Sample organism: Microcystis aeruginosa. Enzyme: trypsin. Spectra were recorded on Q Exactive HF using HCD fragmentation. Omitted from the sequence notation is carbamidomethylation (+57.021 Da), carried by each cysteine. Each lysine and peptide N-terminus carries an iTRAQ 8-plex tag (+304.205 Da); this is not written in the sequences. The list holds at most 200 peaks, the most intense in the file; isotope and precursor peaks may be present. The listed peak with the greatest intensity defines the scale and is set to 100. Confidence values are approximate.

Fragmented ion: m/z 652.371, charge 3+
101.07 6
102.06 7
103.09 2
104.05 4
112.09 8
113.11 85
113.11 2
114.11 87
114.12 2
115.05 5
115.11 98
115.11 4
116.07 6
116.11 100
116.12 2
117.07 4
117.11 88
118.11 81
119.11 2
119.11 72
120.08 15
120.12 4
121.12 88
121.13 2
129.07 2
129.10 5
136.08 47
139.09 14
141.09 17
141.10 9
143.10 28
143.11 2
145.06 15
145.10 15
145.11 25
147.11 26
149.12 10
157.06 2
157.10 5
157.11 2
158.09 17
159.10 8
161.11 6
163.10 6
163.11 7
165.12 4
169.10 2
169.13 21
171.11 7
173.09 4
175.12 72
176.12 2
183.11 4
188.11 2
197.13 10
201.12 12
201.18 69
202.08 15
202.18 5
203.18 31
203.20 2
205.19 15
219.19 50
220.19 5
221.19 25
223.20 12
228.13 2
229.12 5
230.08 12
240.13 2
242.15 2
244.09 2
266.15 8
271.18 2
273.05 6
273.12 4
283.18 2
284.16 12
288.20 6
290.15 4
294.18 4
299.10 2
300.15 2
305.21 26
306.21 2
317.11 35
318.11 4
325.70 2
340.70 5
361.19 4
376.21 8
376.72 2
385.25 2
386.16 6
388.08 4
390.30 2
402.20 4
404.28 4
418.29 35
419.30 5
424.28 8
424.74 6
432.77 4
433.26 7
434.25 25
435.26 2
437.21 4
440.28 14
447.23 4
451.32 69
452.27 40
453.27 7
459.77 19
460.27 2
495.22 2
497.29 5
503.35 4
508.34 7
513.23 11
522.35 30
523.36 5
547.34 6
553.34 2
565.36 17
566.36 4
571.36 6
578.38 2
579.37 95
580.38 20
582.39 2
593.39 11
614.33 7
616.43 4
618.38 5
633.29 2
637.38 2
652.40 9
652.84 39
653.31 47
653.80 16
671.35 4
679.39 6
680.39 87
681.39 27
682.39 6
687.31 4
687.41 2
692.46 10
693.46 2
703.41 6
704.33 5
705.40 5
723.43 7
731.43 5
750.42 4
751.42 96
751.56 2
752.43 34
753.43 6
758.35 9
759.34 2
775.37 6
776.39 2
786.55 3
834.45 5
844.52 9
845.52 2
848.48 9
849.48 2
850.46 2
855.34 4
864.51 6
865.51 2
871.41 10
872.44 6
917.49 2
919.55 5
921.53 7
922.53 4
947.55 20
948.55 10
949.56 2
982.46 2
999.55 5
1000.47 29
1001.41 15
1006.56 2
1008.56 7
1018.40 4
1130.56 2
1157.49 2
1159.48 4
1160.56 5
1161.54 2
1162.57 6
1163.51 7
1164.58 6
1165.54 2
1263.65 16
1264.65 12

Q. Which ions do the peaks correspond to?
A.
451.32	y1 +K
522.35	y2 +A
579.37	y3 +G
692.46	y4 +I
864.51	y6 +GD
921.53	y7 +G
1008.56	y8 +S
452.27	b1 +F
565.36	b2 +L
680.39	b3 +D
751.42	b4 +A
848.48	b5 +P
947.55	b6 +V
1263.65	b10
424.28	a1
723.43	a4
919.55	a6
202.08	internal-SGG
230.08	internal-GGD
242.15	internal-IGA
266.15	internal-PVS-18
284.16	internal-PVS
300.15	internal-LDA
317.11	internal-SGGD
513.23	internal-PVSGGD
305.21	tag ion
113.11	reporter ion
113.11	reporter ion
114.11	reporter ion
114.12	reporter ion
115.11	reporter ion
115.11	reporter ion
116.11	reporter ion
116.12	reporter ion
117.11	reporter ion
118.11	reporter ion
119.11	reporter ion
119.11	reporter ion
120.12	reporter ion
121.12	reporter ion
306.21	tag ion iso1
318.11	internal-SGGD iso1
453.27	b1 iso1
523.36	y2 iso1
566.36	b2 iso1
580.38	y3 iso1
681.39	b3 iso1
682.39	b3 iso2
693.46	y4 iso1
752.43	b4 iso1
753.43	b4 iso2
849.48	b5 iso1
865.51	y6 iso1
922.53	y7 iso1
948.55	b6 iso1
949.56	b6 iso2
1264.65	b10 iso1

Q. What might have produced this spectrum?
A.
#1 FLDAPVSGGDIGAK, 99%

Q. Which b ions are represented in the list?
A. b1, b2, b3, b4, b5, b6 and b10.

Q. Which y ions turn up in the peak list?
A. y1, y2, y3, y4, y6, y7 and y8.

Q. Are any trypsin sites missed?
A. None were missed.